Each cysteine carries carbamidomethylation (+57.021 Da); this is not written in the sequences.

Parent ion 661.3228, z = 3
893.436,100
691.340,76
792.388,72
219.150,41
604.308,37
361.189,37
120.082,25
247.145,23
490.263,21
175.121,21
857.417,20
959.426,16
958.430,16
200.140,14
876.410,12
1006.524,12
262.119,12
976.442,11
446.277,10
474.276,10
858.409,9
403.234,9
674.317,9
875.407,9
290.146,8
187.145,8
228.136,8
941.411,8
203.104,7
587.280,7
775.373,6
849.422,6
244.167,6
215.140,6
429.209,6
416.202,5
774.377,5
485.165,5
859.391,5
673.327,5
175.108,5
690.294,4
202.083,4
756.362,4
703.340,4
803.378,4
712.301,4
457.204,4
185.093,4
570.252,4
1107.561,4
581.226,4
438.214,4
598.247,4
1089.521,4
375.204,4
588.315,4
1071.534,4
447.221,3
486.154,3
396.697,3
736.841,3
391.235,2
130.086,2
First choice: VFNINDN(+0.98)GTITTSNSLDR
Confidence in the match: confident
PTMs: deamidation on N7 | Calculated monoisotopic mass: 1980.9389 Da | Mass error: +3.9 ppm | Intensity explained: 84% | From protein: Cadherin-19 (CDH19, Q9H159) | Position in protein: 413-430 | Residues the ladder does not order: V1-F2, N7-G8
Matched peaks: y1+ +R 175.121, y2+ +D 290.146, y3+ +L 403.234, y4+ +S 490.263, y5+ +N 604.308, y6+ +S 691.340, y7+ +T 792.388, y7++ 396.697, y8+ +T 893.436, y8++ 447.221, y9+ +I 1006.524, y10+ +T 1107.561, b2+ +VF 247.145, b3+ +N 361.189, b4+ +I 474.276, b5+ +N 588.315, b6+ +D 703.340, b9+ +N(+0.98)GT 976.442, b10+ +I 1089.521, y5-NH3+ 587.280, y6-H2O+ 673.327, y6-NH3+ 674.317, y7-H2O+ 774.377, y8-NH3+ 876.410, y8-H2O++ 438.214, b9-H2O+ 958.430, a2+ 219.150, a4+ 446.277, internal TT-CO 175.108, internal TT-H2O 185.093, internal TI-CO 187.145, internal NI-CO 200.140, internal SN 202.083, internal TT 203.104, internal TI 215.140, internal NI 228.136, internal FN 262.119, internal FNI 375.204, internal NIND 457.204, F immonium 120.082, b9-H2O+ iso1 959.426

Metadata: Material from Homo sapiens was analysed. The proteins were cleaved with trypsin. Precursor fragmentation: HCD.